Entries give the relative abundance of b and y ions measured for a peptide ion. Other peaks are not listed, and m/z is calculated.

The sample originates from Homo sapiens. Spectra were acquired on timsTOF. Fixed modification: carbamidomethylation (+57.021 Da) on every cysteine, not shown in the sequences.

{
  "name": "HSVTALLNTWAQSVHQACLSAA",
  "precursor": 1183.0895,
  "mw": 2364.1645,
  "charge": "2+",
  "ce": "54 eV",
  "peakList": [[496.251, 1000, "b5"], [609.336, 937, "b6"], [722.420, 442, "b7"], [836.462, 968, "b8"], [857.393, 495, "y8"], [937.510, 726, "b9"], [1123.589, 126, "b10"]]
}

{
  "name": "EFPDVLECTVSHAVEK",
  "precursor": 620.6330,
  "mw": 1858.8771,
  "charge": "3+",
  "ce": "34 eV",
  "peakList": [[276.155, 710, "y2"], [374.171, 664, "b3"], [375.224, 841, "y3"], [446.261, 766, "y4"], [489.198, 84, "b4"], [515.753, 981, "y9 2+"], [580.274, 1000, "y10 2+"], [583.320, 336, "y5"], [636.816, 617, "y11 2+"], [670.352, 972, "y6"], [743.864, 953, "y13 2+"], [769.420, 691, "y7"], [792.390, 673, "y14 2+"], [870.468, 729, "y8"], [990.424, 916, "b8"], [1030.499, 542, "y9"], [1159.541, 467, "y10"], [1272.625, 505, "y11"]]
}

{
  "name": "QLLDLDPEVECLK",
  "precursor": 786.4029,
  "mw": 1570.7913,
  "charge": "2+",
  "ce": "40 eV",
  "peakList": [[242.150, 563, "b2"], [355.234, 667, "b3"], [420.228, 310, "y3"], [470.261, 389, "b4"], [549.270, 159, "y4"], [583.345, 992, "b5"], [648.339, 556, "y5"], [698.372, 1000, "b6"], [777.381, 492, "y6"], [874.434, 603, "y7"], [989.461, 444, "y8"], [1102.545, 476, "y9"], [1217.572, 738, "y10"], [1330.656, 103, "y11"]]
}

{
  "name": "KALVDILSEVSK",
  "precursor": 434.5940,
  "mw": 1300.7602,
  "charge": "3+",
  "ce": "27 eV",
  "peakList": [[333.213, 597, "y3"], [412.292, 1000, "b4"], [462.256, 933, "y4"], [527.319, 761, "b5"], [549.288, 821, "y5"], [587.340, 306, "y11 2+"], [640.403, 567, "b6"], [662.372, 440, "y6"], [753.487, 202, "b7"], [969.562, 179, "b9"]]
}

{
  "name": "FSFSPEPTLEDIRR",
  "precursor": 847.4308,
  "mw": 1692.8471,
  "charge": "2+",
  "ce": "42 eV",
  "peakList": [[444.304, 1000, "y3"], [559.331, 590, "y4"], [695.304, 735, "b6"], [893.404, 410, "b8"], [902.505, 333, "y7"], [999.558, 752, "y8"], [1225.654, 94, "y10"]]
}

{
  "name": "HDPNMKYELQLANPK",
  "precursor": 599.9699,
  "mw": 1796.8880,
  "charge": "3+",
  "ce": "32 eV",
  "peakList": [[253.093, 241, "b2"], [358.208, 472, "y3"], [429.246, 565, "y4"], [443.697, 1000, "b7 2+"], [464.189, 500, "b4"], [508.219, 879, "b8 2+"], [542.330, 574, "y5"], [564.761, 750, "b9 2+"], [595.229, 972, "b5"], [667.860, 565, "y11 2+"], [670.388, 361, "y6"], [723.324, 871, "b6"], [773.408, 657, "y13 2+"], [777.872, 389, "b13 2+"], [783.472, 667, "y7"], [912.515, 509, "y8"], [1015.430, 398, "b8"], [1128.514, 454, "b9"], [1203.673, 444, "y10"]]
}

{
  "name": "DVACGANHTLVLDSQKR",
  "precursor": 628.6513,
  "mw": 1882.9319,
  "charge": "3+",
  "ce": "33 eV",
  "peakList": [[215.103, 1000, "b2"], [423.246, 535, "y7 2+"], [518.305, 382, "y4"], [520.235, 660, "b10 2+"], [598.841, 785, "y10 2+"], [633.331, 326, "y5"], [655.862, 507, "y11 2+"], [691.381, 340, "y12 2+"], [719.892, 576, "y13 2+"], [727.341, 319, "b14 2+"], [746.416, 431, "y6"], [799.907, 312, "y14 2+"], [825.331, 312, "b8"], [835.426, 924, "y15 2+"], [845.484, 729, "y7"], [926.378, 354, "b9"], [958.568, 688, "y8"], [1059.616, 271, "y9"], [1138.531, 208, "b11"], [1381.755, 83, "y12"]]
}

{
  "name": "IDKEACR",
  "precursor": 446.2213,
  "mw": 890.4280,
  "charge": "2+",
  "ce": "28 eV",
  "peakList": [[335.150, 180, "y2"], [406.187, 766, "y3"], [486.256, 86, "b4"], [535.229, 1000, "y4"], [557.293, 17, "b5"], [663.324, 590, "y5"], [778.351, 887, "y6"]]
}